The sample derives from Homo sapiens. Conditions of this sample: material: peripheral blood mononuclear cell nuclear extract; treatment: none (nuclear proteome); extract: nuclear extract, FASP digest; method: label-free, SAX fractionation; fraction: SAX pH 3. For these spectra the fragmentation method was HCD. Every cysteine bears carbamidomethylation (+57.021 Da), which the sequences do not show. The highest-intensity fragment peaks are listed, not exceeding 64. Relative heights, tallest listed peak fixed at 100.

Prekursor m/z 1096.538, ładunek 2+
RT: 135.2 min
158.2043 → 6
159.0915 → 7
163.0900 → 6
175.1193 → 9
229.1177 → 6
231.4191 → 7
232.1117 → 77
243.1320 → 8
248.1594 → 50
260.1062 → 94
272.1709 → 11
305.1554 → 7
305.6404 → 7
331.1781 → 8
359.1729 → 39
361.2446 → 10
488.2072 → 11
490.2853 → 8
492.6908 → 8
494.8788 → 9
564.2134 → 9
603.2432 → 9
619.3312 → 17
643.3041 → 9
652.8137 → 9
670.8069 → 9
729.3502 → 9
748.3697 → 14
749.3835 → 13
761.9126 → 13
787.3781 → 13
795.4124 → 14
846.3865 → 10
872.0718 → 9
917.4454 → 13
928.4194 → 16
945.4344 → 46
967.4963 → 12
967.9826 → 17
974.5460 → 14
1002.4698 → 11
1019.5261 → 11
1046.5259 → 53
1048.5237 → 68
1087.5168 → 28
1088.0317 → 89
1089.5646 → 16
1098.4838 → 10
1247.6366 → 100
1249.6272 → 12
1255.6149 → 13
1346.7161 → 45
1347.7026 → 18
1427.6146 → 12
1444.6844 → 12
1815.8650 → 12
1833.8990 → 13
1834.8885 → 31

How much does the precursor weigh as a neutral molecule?
The expression (m/z − 1.00728) × 2 evaluates to 2191.061 Da.

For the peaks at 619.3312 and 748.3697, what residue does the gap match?
The two peaks differ by 129.0385; this matches glutamate (E), residue mass 129.0426.

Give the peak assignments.
229.1177 internal VE, 232.1117 a2+, 243.1320 internal LE, 248.1594 y2+, 260.1062 b2+, 331.1781 a3+, 359.1729 b3+, 361.2446 y3+, 490.2853 y4+, 603.2432 b5+, 619.3312 y5+, 748.3697 y6+, 787.3781 b14++, 795.4124 y14++, 917.4454 y16++, 928.4194 b8-NH3+, 945.4344 b8+, 974.5460 y8+, 1002.4698 b9+, 1087.5168 p-H2O++, 1088.0317 p-NH3++, 1089.5646 y9+, 1247.6366 y11+, 1346.7161 y12+, 1444.6844 b13+, 1815.8650 y16-H2O+, 1833.8990 y16+

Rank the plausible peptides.
CVVEDDKVGTDLLEEEITK, almost certain, 99%

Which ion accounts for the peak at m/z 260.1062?
The annotation at m/z 260.1062 is b2+, which stands for the first 2 residues (CV), charge 1+.